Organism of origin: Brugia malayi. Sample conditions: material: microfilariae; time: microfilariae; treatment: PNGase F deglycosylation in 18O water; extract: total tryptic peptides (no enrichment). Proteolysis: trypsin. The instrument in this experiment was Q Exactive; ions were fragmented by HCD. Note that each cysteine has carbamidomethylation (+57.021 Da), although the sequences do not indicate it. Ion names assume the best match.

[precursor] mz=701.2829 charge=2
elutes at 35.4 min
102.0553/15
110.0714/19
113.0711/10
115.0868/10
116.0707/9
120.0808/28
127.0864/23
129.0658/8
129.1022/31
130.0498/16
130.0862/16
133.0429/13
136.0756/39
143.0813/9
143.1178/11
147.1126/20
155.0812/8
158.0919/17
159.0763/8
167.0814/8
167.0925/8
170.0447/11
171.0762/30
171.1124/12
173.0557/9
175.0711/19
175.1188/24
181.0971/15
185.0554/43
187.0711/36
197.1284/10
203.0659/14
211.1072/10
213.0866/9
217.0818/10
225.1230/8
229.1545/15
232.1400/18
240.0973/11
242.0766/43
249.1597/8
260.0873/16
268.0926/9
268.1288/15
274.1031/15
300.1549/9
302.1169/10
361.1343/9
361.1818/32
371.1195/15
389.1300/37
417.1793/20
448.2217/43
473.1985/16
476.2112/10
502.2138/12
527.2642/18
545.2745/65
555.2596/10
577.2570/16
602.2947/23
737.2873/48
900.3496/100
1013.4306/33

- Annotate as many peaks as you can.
  - immonium E, 102.0553
- immonium C(cam), 133.0429
- immonium Y, 136.0756
- y1-NH3, 158.0919
- int(GE-CO), 159.0763
- a2, 175.0711
- y1, 175.1188
- b2-H2O, 185.0554
- int(GE), 187.0711
- b2, 203.0659
- int(TD), 217.0818
- y2, 232.1400
- b3-H2O, 242.0766
- b3, 260.0873
- int(SGE), 274.1031
- int(GEI), 300.1549
- a4, 361.1343
- y3, 361.1818
- b4-H2O, 371.1195
- b4, 389.1300
- y4, 476.2112
- b5, 502.2138
- y5, 577.2570
- y6, 737.2873
- y7, 900.3496
- y8, 1013.4306

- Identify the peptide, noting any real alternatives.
  DSGEIYCTDEGR
Estimated confidence: near certain

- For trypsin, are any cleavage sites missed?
  Zero missed sites.

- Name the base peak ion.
  The m/z 900.3496 peak is y7, meaning the last 7 residues (YCTDEGR), charge 1+.